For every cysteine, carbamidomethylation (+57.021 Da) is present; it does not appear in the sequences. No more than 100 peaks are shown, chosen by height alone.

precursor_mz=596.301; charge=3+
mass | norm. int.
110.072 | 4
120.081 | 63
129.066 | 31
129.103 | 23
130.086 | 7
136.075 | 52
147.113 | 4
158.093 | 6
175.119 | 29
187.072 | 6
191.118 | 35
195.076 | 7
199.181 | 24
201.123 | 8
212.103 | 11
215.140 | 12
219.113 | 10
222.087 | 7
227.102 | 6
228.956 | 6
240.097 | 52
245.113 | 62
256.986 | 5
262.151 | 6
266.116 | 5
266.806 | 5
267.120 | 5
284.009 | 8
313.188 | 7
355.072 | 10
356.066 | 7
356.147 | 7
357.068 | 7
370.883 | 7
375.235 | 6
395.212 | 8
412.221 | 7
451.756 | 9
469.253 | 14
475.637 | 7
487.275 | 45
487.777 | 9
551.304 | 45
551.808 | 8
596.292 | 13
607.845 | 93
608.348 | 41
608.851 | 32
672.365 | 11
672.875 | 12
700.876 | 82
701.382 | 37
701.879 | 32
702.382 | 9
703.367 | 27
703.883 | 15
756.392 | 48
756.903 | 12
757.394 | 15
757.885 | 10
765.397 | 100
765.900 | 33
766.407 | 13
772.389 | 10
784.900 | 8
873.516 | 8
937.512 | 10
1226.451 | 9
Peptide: EQEGELQALREQ(deam)LSR 99%
Monoisotopic mass: 1785.8857 Da
Matched intensity: 57%
Cleavages seen: 11 of 14
Protein match: RUN and FYVE domain-containing protein 4 (RUFY4, Q6ZNE9)
Position in protein: 438-452
Organism: Homo sapiens
Neutral mass: 1785.881 Da
Peak identities:
mz,ion
765.397,y13^2
607.845,y10^2
700.876,y12^2
240.097,b2-18
756.392,y13-18^2
487.275,y8^2
551.304,y9^2
608.348,y10^2 M+1
701.382,y12^2 M+1
765.900,y13^2 M+1
701.879,y12^2 M+2
608.851,y10^2 M+2
175.119,y1
766.407,y13^2 M+2
672.365,y11^2
772.389,y6-17
702.382,y12^2 M+3
451.756,y7^2
487.777,y8^2 M+1
395.212,y6^2
551.808,y9^2 M+1
201.123,int LS
313.188,int LQA
158.093,y1-17
375.235,y3
262.151,y2
187.072,int EG

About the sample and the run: The sample under study is from Homo sapiens. Proteolysis was carried out with trypsin. Method used for fragmentation: HCD.